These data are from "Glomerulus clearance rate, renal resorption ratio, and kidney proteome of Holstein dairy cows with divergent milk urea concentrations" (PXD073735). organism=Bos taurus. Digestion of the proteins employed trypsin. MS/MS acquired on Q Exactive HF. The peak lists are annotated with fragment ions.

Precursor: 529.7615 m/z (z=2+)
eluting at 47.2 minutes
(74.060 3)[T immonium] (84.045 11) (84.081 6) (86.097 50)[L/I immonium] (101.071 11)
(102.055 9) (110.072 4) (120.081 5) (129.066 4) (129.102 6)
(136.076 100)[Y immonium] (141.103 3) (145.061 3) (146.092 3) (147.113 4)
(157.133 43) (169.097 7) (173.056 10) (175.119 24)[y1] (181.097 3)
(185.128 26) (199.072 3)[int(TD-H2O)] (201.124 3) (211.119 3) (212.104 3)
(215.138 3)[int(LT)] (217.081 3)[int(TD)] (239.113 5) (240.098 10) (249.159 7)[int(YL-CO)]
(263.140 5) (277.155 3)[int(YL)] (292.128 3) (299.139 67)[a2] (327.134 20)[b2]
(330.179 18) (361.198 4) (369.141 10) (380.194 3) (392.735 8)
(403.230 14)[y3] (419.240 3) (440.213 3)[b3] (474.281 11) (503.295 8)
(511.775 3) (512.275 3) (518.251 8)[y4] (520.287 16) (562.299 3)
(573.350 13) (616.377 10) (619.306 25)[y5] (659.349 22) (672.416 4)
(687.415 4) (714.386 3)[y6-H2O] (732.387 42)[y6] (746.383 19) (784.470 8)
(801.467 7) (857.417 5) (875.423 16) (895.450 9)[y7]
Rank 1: YYLTDIDR
Probability correct: 0.95
Molecular formula: C48H71N11O16; Calculated monoisotopic mass: 1057.5080 Da; Matched intensity: 50%; Cleavages seen: 6 of 7; From protein: Guanine nucleotide-binding protein subunit alpha-14 (GNA14, P38408); Measured neutral mass: 1057.508 Da; Order not fixed by the main ion series: I6-D7